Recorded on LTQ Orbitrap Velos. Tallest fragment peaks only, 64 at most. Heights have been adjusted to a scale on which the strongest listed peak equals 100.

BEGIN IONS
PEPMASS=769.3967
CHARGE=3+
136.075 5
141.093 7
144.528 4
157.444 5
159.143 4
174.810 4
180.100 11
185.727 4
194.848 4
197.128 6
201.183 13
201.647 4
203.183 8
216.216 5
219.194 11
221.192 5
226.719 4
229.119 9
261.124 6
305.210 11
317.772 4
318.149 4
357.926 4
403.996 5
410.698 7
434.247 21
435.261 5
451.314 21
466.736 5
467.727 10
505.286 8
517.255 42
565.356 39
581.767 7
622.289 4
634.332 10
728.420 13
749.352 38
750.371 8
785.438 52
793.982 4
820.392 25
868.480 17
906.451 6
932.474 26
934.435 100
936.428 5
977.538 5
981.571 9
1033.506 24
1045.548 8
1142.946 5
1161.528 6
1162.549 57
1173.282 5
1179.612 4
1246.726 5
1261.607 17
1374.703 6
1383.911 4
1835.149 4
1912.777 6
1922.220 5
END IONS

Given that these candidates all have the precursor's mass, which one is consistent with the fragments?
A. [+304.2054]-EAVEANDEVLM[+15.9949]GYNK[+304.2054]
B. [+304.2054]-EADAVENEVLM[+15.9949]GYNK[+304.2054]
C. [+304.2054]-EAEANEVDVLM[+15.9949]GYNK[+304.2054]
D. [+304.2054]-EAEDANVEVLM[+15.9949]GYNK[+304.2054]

Candidate D. Matched b and y ion counts: 13 for A, 13 for B, 13 for C and 17 for D.

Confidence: almost certain
Marked peaks:
* 934.44 = b6
* 1162.55 = b8
* 785.44 = y4
* 565.36 = y2
* 749.35 = b4
* 932.47 = y5
* 820.39 = b5
* 1033.51 = b7
* 451.31 = y1
* 434.25 = b1
* 868.48 = y5-CH4SO
* 1261.61 = b9
* 728.42 = y3
* 305.21 = cleaved tag
* 634.33 = b3
* 981.57 = y6-CH4SO
* 229.12 = internal VE
* 1045.55 = y6
* 505.29 = b2
* 906.45 = a6
* 261.12 = internal LM[+15.9949]
* 1374.70 = b10
* 466.74 = y5++
* 136.08 = imm Y
* 318.15 = internal LM[+15.9949]G